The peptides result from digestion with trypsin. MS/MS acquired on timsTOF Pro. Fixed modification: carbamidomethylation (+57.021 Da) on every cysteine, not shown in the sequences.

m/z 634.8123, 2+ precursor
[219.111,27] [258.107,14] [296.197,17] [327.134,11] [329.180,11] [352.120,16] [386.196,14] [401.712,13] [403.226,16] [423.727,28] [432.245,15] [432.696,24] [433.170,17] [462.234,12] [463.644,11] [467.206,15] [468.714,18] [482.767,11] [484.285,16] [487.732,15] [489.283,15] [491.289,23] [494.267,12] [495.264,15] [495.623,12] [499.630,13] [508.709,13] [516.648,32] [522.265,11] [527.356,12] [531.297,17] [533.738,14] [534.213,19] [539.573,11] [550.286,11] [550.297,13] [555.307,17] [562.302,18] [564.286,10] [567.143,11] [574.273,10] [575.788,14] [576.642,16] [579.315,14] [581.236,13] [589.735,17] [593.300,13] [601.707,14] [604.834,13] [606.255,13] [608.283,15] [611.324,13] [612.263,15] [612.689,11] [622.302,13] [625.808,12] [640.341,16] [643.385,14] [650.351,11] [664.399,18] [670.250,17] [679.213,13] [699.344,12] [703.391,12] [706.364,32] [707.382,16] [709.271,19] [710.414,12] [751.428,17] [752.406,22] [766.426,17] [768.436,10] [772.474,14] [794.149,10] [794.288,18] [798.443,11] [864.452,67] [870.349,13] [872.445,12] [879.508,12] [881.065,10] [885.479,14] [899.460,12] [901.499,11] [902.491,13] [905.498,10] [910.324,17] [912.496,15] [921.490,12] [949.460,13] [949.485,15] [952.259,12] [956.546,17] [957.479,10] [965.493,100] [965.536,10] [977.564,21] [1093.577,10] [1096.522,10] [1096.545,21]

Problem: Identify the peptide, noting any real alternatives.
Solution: TAMTNSLFIDR (very strong, 99%)

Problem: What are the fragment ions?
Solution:
y3-NH3 386.196
y3 403.226
y7-H2O++ 423.727
y4 550.297
y10-NH3++ 575.788
b6 606.255
precursor-H2O++ 625.808
y7 864.452
y8 965.493
y9 1096.545

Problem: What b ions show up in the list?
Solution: b6.

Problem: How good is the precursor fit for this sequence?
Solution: The calculated m/z equals 634.8188; accordingly, the error equals -10.3 ppm.

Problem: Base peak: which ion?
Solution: The identity of the m/z 965.493 peak is y8: the last 8 residues (TNSLFIDR), charge 1+.